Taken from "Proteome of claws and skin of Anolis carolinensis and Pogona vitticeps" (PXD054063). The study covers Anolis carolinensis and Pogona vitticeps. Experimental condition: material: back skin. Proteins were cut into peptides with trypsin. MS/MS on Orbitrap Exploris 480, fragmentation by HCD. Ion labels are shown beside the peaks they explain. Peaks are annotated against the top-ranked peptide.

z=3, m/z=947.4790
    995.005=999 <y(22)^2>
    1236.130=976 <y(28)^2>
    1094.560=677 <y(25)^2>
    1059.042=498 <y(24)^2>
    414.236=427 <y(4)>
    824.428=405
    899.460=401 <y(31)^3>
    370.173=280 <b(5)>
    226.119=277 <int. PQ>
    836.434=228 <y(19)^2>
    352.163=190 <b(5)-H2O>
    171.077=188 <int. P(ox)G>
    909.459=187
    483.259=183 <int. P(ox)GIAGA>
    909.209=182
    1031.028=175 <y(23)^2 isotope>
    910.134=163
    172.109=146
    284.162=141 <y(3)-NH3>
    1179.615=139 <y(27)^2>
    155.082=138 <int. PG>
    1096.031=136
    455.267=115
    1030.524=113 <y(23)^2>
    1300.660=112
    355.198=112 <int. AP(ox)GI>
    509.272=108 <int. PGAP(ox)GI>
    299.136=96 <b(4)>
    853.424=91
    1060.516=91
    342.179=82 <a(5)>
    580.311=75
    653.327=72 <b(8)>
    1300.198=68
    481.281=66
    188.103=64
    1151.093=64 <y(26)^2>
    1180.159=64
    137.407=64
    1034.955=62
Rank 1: GSPGAP(ox)GIAGAP(ox)GFP(ox)GARGPAGPQGPAGAP(ox)GPK (30%); something unlisted (70%)
Precursor neutral mass: 2839.415 Da